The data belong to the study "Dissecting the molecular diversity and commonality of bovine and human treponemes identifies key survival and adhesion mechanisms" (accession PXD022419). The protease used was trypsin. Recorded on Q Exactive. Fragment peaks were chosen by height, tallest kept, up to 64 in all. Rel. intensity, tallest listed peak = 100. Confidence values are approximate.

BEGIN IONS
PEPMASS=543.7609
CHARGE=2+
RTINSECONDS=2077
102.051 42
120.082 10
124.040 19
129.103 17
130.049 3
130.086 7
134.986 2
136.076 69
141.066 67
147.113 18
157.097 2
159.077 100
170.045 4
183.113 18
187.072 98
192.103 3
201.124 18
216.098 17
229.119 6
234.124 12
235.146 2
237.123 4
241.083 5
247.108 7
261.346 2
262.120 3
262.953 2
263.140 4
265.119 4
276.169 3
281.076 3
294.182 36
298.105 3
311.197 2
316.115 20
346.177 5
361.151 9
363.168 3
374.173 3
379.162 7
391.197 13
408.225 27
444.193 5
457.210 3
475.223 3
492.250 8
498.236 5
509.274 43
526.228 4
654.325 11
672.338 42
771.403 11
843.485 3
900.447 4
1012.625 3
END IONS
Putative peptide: GEEVYTNFK, probability 99%
Mods: none
Chemical formula: C49H71N11O17
Monoisotopic mass: 1085.5029 Da
Error: +4.0 ppm
Intensity explained: 76%
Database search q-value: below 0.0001
Protein: (R)-2-hydroxyglutaryl-CoA dehydratase subunit alpha (HMPREF9195_01436, A0AA87TGD5)
Neutral mass: 1085.507 Da
Ion assignments: {"y1": 147.11, "y2": 294.18, "y3": 408.23, "y4": 509.27, "y5": 672.34, "y6": 771.40, "y7": 900.45, "b2": 187.07, "b3": 316.12, "y1-H2O": 129.10, "y1-NH3": 130.09, "y2-H2O": 276.17, "y3-NH3": 391.20, "y4-NH3": 492.25, "y5-H2O": 654.33, "b3-H2O": 298.11, "a2": 159.08, "internal EV-CO": 201.12, "internal TN": 216.10, "internal EV": 229.12, "internal NF-CO": 234.12, "internal VY-CO": 235.15, "internal YT-CO": 237.12, "internal YT-H2O": 247.11, "internal NF": 262.12, "internal VY": 263.14, "internal YT": 265.12, "internal YTN-H2O": 361.15, "internal TNF": 363.17, "internal YTN": 379.16, "internal YTNF": 526.23, "immonium F": 120.08, "immonium Y": 136.08}